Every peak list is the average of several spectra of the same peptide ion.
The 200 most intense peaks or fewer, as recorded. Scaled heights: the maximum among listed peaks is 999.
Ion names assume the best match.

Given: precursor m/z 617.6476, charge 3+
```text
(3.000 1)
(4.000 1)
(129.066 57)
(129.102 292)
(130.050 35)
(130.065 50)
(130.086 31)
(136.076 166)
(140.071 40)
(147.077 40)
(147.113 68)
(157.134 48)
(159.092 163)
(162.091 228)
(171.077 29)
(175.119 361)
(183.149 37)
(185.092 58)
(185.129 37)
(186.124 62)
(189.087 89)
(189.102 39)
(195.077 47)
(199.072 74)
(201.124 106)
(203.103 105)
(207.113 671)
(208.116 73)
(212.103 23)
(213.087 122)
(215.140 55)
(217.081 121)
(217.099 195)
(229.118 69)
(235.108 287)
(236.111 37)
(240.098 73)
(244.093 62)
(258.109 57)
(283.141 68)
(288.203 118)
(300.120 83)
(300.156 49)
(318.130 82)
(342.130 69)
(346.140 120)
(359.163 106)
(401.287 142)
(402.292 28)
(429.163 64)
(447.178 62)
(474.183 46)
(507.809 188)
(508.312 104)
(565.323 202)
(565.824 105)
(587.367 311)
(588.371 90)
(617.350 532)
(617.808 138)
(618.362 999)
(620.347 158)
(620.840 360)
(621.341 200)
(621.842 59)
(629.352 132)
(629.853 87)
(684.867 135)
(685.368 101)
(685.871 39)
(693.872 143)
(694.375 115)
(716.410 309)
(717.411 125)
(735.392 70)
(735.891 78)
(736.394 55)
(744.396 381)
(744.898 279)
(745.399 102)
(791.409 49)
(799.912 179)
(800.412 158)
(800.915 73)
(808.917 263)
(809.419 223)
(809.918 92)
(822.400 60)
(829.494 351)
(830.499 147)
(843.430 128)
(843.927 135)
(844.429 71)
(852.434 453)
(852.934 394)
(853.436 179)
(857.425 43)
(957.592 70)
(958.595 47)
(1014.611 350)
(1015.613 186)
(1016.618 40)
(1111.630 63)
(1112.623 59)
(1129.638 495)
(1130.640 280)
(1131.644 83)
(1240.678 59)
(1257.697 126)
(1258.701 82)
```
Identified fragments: 175.119 y1, 288.203 y2, 401.287 y3, 587.367 y4, 716.410 y5, 829.494 y6, 957.592 y7, 1014.611 y8, 507.809 y8^2, 1129.638 y9, 565.323 y9^2, 1257.697 y10, 629.352 y10^2, 693.872 y11^2, 744.396 y12^2, 808.917 y13^2, 852.434 y14^2, 235.108 b2, 1111.630 y9-18, 1240.678 y10-17, 620.347 y10-18^2, 620.840 y10-17^2, 684.867 y11-18^2, 735.392 y12-18^2, 799.912 y13-18^2, 843.430 y14-18^2, 217.099 b2-18, 346.140 b3-18, 207.113 a2, 186.124 internal GK, 189.087 internal SE-28, 199.072 internal SE-18, 217.081 internal SE, 240.098 internal EQ-18, 244.093 internal QN(+0.98), 258.109 internal EQ, 300.120 internal SET-18, 318.130 internal SET, 447.178 internal SETE, 474.183 internal TEQN(+0.98), 159.092 immonium W, 208.116 a2 13C, 236.111 b2 13C, 402.292 y3 13C, 508.312 y8^2 13C, 565.824 y9^2 13C, 588.371 y4 13C, 621.341 y10-17^2 13C, 621.842 y10-17^2 13C2, 629.853 y10^2 13C, 685.368 y11-18^2 13C, 685.871 y11-18^2 13C2, 694.375 y11^2 13C, 717.411 y5 13C, 735.891 y12-18^2 13C, 736.394 y12-18^2 13C2, 744.898 y12^2 13C, 745.399 y12^2 13C2, 800.412 y13-18^2 13C, 800.915 y13-18^2 13C2, 809.419 y13^2 13C, 809.918 y13^2 13C2, 830.499 y6 13C, 843.927 y14-18^2 13C, 844.429 y14-18^2 13C2, 852.934 y14^2 13C, 853.436 y14^2 13C2, 958.595 y7 13C, 1015.613 y8 13C, 1016.618 y8 13C2, 1112.623 y9-18 13C, 1130.640 y9 13C, 1131.644 y9 13C2, 1258.701 y10 13C
Hits:
1. FSETEQN(+0.98)GKLEWLIR | 0.99
Mods: deamidation on N7
Formula: C83H127N21O27
Calculated mass: 1849.9210 Da
Bonds covered: 14 of 14
Source protein: Formate dehydrogenase, nitrate-inducible, iron-sulfur subunit (fdnH, P0AAJ3)
Order not shown by the fragments: none

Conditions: organism=Escherichia coli. Dissociation method: HCD.